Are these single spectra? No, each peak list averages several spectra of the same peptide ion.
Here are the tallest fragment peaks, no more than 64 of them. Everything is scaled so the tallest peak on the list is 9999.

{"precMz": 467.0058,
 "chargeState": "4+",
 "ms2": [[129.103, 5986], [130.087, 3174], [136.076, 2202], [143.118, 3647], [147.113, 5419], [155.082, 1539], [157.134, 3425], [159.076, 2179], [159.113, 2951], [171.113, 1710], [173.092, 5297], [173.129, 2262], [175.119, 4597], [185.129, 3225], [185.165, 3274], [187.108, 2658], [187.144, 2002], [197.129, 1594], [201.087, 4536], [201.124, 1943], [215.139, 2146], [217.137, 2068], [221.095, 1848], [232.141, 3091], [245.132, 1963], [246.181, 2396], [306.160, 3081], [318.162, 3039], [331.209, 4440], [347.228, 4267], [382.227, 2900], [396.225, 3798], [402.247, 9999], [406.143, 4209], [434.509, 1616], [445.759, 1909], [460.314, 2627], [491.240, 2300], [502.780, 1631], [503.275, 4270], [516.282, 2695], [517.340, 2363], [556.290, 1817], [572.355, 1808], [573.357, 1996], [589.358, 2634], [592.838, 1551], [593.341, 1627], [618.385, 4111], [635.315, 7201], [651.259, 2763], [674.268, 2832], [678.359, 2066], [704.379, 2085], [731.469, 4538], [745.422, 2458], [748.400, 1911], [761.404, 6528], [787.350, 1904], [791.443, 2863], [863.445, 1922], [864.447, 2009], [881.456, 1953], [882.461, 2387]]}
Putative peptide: VKHPSEIVN[+0.9840]VGDEITVK
Confidence: 99%
Formula: C82H137N21O28
Theoretical neutral mass: 1863.9942 Da
Explained intensity: 26%
Bond coverage: 11 of 16
Organism: Escherichia coli
Order taken from the database: V1-E6
Fragment ions:
y1-18: 129.103
y1-17: 130.087
y1: 147.113
y2: 246.181
y3: 347.228
b7^2: 396.225
b8^2: 445.759
y4: 460.314
b9^2: 503.275
y5: 589.358
b6: 678.359
y6: 704.379
y7: 761.404
b7: 791.443

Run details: This one is from Escherichia coli. Which fragmentation method? HCD.